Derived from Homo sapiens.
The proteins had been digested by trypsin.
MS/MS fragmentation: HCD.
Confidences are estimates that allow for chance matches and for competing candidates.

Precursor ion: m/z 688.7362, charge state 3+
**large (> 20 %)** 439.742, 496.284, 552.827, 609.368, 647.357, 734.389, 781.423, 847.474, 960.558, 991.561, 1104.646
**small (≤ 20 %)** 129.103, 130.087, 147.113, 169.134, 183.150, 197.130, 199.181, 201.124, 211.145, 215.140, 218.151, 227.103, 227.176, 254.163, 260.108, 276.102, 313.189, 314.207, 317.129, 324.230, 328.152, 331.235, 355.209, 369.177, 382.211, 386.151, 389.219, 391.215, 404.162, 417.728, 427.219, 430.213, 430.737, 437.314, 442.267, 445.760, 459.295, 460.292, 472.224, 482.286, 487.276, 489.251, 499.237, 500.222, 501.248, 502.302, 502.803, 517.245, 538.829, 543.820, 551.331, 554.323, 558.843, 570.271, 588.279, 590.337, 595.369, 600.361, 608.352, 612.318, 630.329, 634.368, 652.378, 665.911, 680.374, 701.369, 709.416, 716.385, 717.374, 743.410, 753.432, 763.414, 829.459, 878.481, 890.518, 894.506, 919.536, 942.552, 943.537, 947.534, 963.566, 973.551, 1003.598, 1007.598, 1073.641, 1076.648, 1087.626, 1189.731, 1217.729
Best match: TPRPVTEPLLLLSGMQLAK
Estimated probability: 0.99
Modifications: none
Theoretical neutral mass: 2063.1813 Da
Backbone bonds with an ion: 15 of 18
Organism: Homo sapiens
Precursor neutral mass: 2063.187 Da
Order not fixed by the main ion series: T1-R3, P4-V5
Labelled peaks: {"147.11": "y1", "218.15": "y2", "331.24": "y3", "459.30": "y4", "590.34": "y5", "647.36": "y6", "734.39": "y7", "847.47": "y8", "960.56": "y9", "1073.64": "y10", "355.21": "b3", "551.33": "b5", "652.38": "b6", "781.42": "b7", "391.22": "b7^2", "878.48": "b8", "439.74": "b8^2", "991.56": "b9", "496.28": "b9^2", "1104.65": "b10", "552.83": "b10^2", "1217.73": "b11", "609.37": "b11^2", "665.91": "b12^2", "129.10": "y1-H2O", "130.09": "y1-NH3", "201.12": "y2-NH3", "314.21": "y3-NH3", "442.27": "y4-NH3", "630.33": "y6-NH3", "716.39": "y7-H2O", "829.46": "y8-H2O", "942.55": "y9-H2O", "943.54": "y9-NH3", "634.37": "b6-H2O", "763.41": "b7-H2O", "382.21": "b7-H2O^2", "430.74": "b8-H2O^2", "973.55": "b9-H2O", "487.28": "b9-H2O^2", "1087.63": "b10-NH3", "543.82": "b10-H2O^2", "600.36": "b11-H2O^2", "753.43": "a7", "963.57": "a9", "1076.65": "a10", "1189.73": "a11", "169.13": "internal PV-CO", "183.15": "internal PL-CO", "197.13": "internal PV", "199.18": "internal LL-CO", "211.15": "internal PL", "227.10": "internal EP", "227.18": "internal LL", "254.16": "internal PR", "260.11": "internal MQ", "276.10": "internal SGM", "313.19": "internal QLA", "317.13": "internal GMQ", "324.23": "internal PLL", "328.15": "internal TEP", "404.16": "internal SGMQ", "427.22": "internal PVTE", "430.21": "internal GMQL", "437.31": "internal PLLL", "680.37": "internal PRPVTE"}